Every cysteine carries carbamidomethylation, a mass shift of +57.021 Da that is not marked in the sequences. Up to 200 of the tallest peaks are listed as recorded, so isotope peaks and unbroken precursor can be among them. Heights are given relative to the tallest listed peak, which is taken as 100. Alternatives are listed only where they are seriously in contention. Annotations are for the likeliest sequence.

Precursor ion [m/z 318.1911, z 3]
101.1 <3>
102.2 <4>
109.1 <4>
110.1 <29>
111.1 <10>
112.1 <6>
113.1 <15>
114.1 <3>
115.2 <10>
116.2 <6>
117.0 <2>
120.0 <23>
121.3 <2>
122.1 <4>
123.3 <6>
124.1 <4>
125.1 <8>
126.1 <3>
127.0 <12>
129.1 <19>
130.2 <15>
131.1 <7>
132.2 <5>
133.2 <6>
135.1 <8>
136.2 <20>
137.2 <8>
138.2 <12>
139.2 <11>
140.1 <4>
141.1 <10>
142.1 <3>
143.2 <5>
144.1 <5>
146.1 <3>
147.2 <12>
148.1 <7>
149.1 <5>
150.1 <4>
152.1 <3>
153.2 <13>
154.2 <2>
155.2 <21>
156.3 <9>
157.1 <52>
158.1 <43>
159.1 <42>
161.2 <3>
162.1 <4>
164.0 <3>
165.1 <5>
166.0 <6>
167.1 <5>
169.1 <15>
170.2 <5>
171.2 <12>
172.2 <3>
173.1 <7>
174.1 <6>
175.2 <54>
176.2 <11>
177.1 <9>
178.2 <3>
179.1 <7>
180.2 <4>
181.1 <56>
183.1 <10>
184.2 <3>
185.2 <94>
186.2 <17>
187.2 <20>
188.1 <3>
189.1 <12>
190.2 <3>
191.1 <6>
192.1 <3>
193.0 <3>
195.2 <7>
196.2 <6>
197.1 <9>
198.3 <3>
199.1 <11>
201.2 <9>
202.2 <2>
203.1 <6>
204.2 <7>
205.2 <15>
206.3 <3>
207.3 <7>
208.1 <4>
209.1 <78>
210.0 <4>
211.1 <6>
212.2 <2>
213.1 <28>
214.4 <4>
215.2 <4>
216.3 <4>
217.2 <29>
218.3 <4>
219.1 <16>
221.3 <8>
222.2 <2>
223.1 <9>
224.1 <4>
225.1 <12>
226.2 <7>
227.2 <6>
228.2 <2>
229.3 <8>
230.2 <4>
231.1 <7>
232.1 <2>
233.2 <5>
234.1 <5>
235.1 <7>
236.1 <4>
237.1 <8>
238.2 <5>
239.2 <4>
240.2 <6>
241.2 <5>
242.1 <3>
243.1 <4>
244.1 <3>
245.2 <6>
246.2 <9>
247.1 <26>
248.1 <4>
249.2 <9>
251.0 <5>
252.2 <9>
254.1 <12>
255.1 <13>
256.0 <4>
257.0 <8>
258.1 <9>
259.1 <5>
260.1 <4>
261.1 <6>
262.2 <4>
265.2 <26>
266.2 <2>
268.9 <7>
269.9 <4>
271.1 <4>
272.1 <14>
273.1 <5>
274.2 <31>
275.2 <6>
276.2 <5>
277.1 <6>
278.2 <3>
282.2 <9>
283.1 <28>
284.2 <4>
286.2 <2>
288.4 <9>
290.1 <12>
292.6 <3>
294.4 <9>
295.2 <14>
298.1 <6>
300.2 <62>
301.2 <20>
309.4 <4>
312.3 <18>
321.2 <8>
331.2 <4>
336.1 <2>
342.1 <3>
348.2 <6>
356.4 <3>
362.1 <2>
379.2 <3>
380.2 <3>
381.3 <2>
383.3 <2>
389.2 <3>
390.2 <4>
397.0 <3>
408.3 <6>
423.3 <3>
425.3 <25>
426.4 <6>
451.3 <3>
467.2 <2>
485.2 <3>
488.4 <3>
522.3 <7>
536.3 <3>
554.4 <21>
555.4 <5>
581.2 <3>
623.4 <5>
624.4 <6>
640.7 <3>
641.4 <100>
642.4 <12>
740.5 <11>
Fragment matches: 110.1 [Imm-H], 157.1 [y1-H2O], 175.2 [y1], 181.1 [y4^3+], 183.1 [b2-H2O], 201.2 [b2], 282.2 [b3-H2O], 295.2 [y2-NH3], 300.2 [b3], 425.3 [y3], 426.4 [y3 isotope], 641.4 [b6], 642.4 [b6 isotope]
Proposed peptides:
1. ISVIDLHR - 80%
2. LSVIDLHR - 10%
Observed mass: 951.551 Da

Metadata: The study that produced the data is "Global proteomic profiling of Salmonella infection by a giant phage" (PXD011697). This one is from Salmonella phage SPN3US. The sample was digested using trypsin. Instrument used: Orbitrap Fusion Lumos. Fragment masses are of low resolution, good to about 0.5 m/z.